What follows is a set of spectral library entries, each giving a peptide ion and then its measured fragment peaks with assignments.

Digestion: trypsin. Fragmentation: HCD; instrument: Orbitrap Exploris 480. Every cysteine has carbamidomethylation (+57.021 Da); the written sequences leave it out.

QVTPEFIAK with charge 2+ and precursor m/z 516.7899
110.071 56
120.081 76 Imm-F
129.102 100 y(1)-18
130.086 50 y(1)-17
136.076 42
143.118 24
147.113 80 y(1)
171.113 30 internal TP-28
173.128 17
175.119 45
177.102 43
182.129 28
183.113 49
185.165 19
199.108 19 internal TP
200.139 55 a(2)
201.087 19
201.124 28 y(2)-17
205.097 34
215.139 17
218.150 29 y(2)
227.103 24 internal PE
276.135 25
312.156 19 b(3)-17
352.703 40 y(6)^2
374.171 35 internal PEF
433.753 18
458.299 29
465.752 40
478.303 23 y(4)
507.784 20 prec-18^2
560.305 24
607.348 16 y(5)
659.375 38
684.334 26 b(6)-18
704.398 64 y(6)
758.441 17
769.444 19
805.445 40 y(7)
833.444 22
Chance of being right: 99%

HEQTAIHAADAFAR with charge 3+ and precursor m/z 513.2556
110.071 94 Imm-H
129.102 3
138.066 5
175.119 9 y(1)
178.134 4
209.103 2
223.155 43
239.114 2 a(2)
251.150 41
265.118 2
267.109 5 b(2)
290.162 3
308.172 2
379.208 2
387.199 2
395.167 2 b(3)
404.225 2
409.201 6 b(7)^2
429.714 6 y(8)^2
464.262 8 y(4)
504.777 7
508.217 4
517.309 3
549.240 2 b(5)-18
567.251 8 b(5)
579.287 5 y(5)
621.302 2
623.331 2
648.349 5
650.325 10 y(6)
652.339 3 a(6)
680.336 11 b(6)
719.386 6
721.362 18 y(7)
734.388 2
759.382 2
776.407 100
858.421 7 y(8)
889.491 43
899.475 2
Chance of being right: 99%

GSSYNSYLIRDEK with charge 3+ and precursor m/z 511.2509
117.066 41 a(2)
120.081 10
129.102 24 y(1)-18
130.086 11 y(1)-17
136.076 100 Imm-Y
145.061 33 b(2)
147.076 10
147.113 21 y(1)
174.087 7 internal NS-28
202.082 15 internal NS
205.097 12
214.082 21 b(3)-18
219.149 9
223.108 87 internal SY-28
233.092 10 internal SY-18
251.103 17 internal SY
258.145 44 y(2)-18
276.156 39 y(2)
278.114 13 internal YN
347.135 13 internal SYN-18
365.145 18 internal SYN
468.761 10 y(7)^2
547.284 24 y(4)
560.294 6 y(9)-18^2
560.785 17 y(9)-17^2
569.298 43 y(9)^2
645.354 9
650.830 21 y(10)^2
660.368 37 y(5)
694.346 14 y(11)^2
748.398 16
773.451 48 y(6)
775.380 8
862.441 19
936.514 35 y(7)
1023.545 33 y(8)
1025.505 10
1112.539 7
1120.564 7 y(9)-17
1137.591 21 y(9)
Chance of being right: 99%

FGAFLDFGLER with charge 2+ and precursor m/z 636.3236
110.071 7
120.081 100 Imm-F
129.102 13
132.102 17
136.076 5
143.118 10 internal GL-28
171.113 10 internal GL
175.119 18 y(1)
177.102 14 a(2)
191.118 10 internal AF-28
201.123 12 internal LD-28
203.139 13
205.097 72 b(2)
219.113 6 internal AF
229.118 5 internal LD
231.113 6
233.165 7
276.135 52 b(3)
287.136 4 y(2)-17
344.198 4
395.208 11
446.272 6
474.267 19 y(4)
583.380 4
587.335 5
587.837 11
621.335 71 y(5)
674.384 5
701.892 4
736.357 65 y(6)
736.902 8
745.409 6
787.466 7
849.445 60 y(7)
924.527 9
996.514 36 y(8)
1067.550 15 y(9)
1071.590 6
1124.573 25 y(10)
1142.630 11
Chance of being right: 99%